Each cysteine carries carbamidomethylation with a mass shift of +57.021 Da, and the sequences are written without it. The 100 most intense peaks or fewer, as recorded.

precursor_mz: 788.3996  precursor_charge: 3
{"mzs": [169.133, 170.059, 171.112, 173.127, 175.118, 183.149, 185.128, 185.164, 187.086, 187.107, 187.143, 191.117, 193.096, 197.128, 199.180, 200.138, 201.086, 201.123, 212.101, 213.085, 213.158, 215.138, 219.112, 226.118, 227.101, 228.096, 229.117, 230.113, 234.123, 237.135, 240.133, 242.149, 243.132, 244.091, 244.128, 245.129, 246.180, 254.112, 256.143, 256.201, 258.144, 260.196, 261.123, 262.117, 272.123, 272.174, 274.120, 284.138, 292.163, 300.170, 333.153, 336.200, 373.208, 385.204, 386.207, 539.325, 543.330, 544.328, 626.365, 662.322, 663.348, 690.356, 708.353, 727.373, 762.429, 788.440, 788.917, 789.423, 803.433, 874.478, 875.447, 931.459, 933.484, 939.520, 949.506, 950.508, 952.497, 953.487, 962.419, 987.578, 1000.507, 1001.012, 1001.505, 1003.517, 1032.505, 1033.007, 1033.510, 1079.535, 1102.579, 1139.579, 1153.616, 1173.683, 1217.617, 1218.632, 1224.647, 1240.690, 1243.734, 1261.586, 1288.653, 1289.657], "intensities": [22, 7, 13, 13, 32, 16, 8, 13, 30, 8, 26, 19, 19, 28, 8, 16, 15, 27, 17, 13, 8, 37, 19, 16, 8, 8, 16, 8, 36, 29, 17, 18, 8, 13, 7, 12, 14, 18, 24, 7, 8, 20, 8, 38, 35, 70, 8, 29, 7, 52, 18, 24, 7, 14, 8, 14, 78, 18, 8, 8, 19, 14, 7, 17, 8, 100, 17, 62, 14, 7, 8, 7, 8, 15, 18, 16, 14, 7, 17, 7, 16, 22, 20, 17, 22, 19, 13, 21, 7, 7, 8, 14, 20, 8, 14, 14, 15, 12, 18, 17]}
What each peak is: y2 (260.196) | a2 (272.174) | b2 (300.170) | y4 (543.330) | y4 isotope (544.328) | y5-CH4SO (626.365) | y5 (690.356) | y6 (803.433) | y7 (874.478) | y8-CH4SO (939.520) | y17 2+ (952.497) | y18-CH4SO 2+ (1000.507) | y18-CH4SO 2+ isotope (1001.012) | y18-CH4SO 2+ 2nd isotope (1001.505) | y8 (1003.517) | y18 2+ (1032.505) | y18 2+ isotope (1033.007) | y18 2+ 2nd isotope (1033.510) | y9 (1102.579) | y10-CH4SO (1153.616) | y10 (1217.617) | b11 (1261.586) | y11 (1288.653) | y11 isotope (1289.657)
Best hit: IWCGSTIEKADVEALM[Oxidation]PWLK
Match probability: 0.99
PTMs: oxidation on M16
Molecular formula: C107H167N25O31S2
Mass error: +2.9 ppm
Intensity explained: 29%
Bonds covered: 11 of 19
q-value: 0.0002
Protein match: phosphoserine transaminase (PTTT1_LOCUS269, A0A8J9WZU8)
Residues: 344-363
Taxon: Phaeodactylum tricornutum
Order not shown by the fragments: I1-W2, G4-K9, P17-W18, L19-K20

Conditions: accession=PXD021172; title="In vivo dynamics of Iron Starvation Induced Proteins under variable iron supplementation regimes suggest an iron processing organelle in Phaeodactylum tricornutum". The sample was prepared from Phaeodactylum tricornutum. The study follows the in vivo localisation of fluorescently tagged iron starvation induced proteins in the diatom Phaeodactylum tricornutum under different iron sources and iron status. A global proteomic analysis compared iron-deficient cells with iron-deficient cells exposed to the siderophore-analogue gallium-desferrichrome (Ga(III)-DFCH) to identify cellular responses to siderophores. The sample: material: cells. The digest was prepared with trypsin. The instrument in this experiment was Q Exactive Plus.